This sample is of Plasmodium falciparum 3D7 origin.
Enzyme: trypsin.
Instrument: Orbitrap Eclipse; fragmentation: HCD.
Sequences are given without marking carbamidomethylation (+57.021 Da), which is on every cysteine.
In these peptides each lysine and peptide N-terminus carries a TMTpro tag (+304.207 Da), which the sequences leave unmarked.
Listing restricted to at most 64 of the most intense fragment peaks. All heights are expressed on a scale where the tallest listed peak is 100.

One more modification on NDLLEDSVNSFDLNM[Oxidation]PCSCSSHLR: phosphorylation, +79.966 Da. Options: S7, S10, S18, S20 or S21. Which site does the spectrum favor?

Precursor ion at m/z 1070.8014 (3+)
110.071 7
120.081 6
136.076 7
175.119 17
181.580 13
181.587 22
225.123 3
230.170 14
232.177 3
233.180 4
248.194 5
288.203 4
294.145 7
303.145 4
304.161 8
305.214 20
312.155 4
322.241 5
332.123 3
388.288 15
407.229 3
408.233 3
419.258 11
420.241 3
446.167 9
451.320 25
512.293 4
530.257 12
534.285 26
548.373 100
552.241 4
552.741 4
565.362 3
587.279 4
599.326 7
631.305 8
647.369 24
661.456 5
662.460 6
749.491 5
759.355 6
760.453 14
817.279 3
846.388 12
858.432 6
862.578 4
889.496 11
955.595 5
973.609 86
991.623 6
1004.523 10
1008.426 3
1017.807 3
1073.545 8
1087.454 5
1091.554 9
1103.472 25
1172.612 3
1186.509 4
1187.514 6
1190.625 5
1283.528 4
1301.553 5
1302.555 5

site: S10 | peptide: NDLLEDSVNS[Phospho]FDLNM[Oxidation]PCSCSSHLR. S10, not S7, is consistent with b7 at 1091.554 and b8 at 1190.625. The modification must be on S10, not on S18, to fit y9²⁺ at 552.241, y7 at 846.388 and y9 at 1103.472. The fragment evidence, y5 at 599.326, y7 at 846.388 and y9 at 1103.472, agrees with S10 but not with S20.

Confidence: near certain, 98%
What each peak is: 175.119 [y1 +R]; 288.203 [y2 +L]; 512.293 [y4 +SH]; 599.326 [y5 +S]; 759.355 [y6 +C]; 846.388 [y7 +S]; 1103.472 [y9 +PC]; 552.241 [y9²⁺]; 419.258 [b1 +N]; 534.285 [b2 +D]; 647.369 [b3 +L]; 760.453 [b4 +L]; 889.496 [b5 +E]; 1004.523 [b6 +D]; 1091.554 [b7 +S]; 1190.625 [b8 +V]; 408.233 [y3-NH3]; 1186.509 [y10-CH4SO]; 1073.545 [b7-H2O]; 1172.612 [b8-H2O]; 110.071 [imm(H)]; 120.081 [imm(F)]; 305.214 [tag ion]; 552.741 [y9²⁺ M+1]